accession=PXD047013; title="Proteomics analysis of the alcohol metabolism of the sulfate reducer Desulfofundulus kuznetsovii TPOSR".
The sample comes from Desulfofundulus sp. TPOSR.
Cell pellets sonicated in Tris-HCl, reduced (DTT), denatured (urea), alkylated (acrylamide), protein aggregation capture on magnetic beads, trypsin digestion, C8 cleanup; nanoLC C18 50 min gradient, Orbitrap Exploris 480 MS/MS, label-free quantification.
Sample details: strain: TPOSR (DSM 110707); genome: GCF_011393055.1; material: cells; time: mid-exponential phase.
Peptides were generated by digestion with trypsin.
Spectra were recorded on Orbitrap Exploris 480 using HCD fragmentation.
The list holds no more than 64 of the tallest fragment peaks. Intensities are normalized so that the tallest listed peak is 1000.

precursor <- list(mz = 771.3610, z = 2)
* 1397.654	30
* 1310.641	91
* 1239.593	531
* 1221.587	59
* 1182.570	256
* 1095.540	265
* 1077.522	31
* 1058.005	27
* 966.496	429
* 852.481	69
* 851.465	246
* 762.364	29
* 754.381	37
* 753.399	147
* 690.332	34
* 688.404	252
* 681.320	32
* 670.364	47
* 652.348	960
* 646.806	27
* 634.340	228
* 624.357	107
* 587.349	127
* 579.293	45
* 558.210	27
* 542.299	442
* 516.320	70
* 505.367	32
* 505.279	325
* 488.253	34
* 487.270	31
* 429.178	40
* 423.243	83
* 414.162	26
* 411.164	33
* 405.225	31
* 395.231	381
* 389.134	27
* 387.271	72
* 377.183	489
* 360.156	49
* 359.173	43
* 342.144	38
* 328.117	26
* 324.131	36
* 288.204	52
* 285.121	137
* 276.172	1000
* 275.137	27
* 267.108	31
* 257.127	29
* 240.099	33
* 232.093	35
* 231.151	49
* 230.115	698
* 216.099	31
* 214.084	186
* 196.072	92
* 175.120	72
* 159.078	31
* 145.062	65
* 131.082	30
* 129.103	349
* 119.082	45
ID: GSSAGSEDYTAEVIR
Assignment confidence: confident, 99%
Modifications: none
Mass error: +4.5 ppm
Matched intensity: 35%
Cleavages seen: 13 of 14
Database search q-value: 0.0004
Cleavage: one end was not made by the enzyme
Annotated peaks:
  145.062 b2
  175.120 y1
  214.084 b3-18
  216.099 int(SAG)
  232.093 b3
  285.121 b4-18
  288.204 y2
  342.144 b5-18
  360.156 b5
  387.271 y3
  389.134 int(GSED)
  429.178 b6-18
  516.320 y4
  587.349 y5
  646.806 y12-18^2
  688.404 y6
  690.332 y13-18^2
  762.364 precursor-18^2
  851.465 y7
  966.496 y8
  1077.522 y9-18
  1095.540 y9
  1182.570 y10
  1221.587 y11-18
  1239.593 y11
  1310.641 y12
  1397.654 y13